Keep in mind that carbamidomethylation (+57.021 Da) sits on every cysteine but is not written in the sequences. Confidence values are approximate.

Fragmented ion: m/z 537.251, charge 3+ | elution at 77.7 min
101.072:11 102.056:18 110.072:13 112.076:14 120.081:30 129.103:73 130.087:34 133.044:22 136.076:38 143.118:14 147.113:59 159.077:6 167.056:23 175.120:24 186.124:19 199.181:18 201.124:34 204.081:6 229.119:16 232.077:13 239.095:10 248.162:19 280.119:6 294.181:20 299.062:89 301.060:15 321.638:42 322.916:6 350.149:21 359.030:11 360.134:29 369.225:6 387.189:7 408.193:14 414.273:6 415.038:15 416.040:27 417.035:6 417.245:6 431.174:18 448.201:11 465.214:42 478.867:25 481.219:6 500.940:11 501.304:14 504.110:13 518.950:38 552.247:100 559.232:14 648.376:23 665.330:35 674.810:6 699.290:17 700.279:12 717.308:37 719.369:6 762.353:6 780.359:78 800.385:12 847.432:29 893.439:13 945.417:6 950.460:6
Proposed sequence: CAQAQTGIDLSGCTK
Confidence: very strong, 99%
Next best: n/a
PTMs: only the fixed ones | Chemical formula: C63H108N20O25S2 | Matched intensity: 51% | Bond coverage: 13 of 14 | From protein: Cell cycle and apoptosis regulator protein 2 (CCAR2, Q8N163) | Residues: 387-401
Ion assignments:
y1	147.113
y2	248.162
y3	408.193
y4	465.214
y5	552.247
y6	665.330
y7	780.359
y8	893.439
y9	950.460
b2	232.077
b3	360.134
b4	431.174
b5	559.232
b7	717.308
b9	945.417
y1-H2O	129.103
y1-NH3	130.087
y7-H2O	762.353
b7-H2O	699.290
b7-NH3	700.279
a1	133.044
a2	204.081
TG internal	159.077
LS internal	201.124
ID internal	229.119
TGID internal	387.189
Q immonium	101.072

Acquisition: This one is from Homo sapiens. Experimental condition: material: colorectal tissue, microdissected cells (FFPE); clinical group: adenoma. Protein digestion was performed with trypsin. Precursors were fragmented using HCD.